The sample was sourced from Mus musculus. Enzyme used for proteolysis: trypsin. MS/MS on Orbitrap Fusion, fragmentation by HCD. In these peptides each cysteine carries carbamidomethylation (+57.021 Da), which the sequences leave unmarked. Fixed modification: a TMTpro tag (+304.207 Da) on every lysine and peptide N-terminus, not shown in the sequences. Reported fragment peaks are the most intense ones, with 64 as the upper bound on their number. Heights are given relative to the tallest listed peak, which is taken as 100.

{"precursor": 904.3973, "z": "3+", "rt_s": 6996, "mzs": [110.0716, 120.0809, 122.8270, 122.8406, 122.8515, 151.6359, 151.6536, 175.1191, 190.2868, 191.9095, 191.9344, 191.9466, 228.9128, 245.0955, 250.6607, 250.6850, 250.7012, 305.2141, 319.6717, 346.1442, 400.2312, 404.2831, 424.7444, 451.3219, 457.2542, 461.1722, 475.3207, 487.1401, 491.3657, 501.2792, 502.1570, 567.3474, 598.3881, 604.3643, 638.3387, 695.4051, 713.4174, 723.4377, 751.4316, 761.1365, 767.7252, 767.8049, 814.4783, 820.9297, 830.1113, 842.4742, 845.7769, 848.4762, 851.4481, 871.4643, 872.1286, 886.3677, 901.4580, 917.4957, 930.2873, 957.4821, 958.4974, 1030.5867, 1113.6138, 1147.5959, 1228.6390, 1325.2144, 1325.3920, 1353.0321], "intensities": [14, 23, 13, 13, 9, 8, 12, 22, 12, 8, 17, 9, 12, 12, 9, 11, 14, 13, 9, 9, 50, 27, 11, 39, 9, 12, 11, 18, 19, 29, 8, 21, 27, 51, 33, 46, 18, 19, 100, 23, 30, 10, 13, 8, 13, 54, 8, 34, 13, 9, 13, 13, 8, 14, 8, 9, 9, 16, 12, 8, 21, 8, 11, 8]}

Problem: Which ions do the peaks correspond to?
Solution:
- 451.3219: y1+ +K
- 598.3881: y2+ +F
- 713.4174: y3+ +D
- 957.4821: y5+ +DE
- 404.2831: b1+ +V
- 567.3474: b2+ +Y
- 695.4051: b3+ +Q
- 842.4742: b4+ +F
- 886.3677: y12-H3PO4++
- 814.4783: a4+
- 502.1570: int. PECD
- 120.0809: Imm-F
- 305.2141: intact tag

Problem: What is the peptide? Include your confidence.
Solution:
- VYQFPECDS(+79.97)DEDEDFK | secure

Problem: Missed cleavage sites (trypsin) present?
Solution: Missed sites: 0.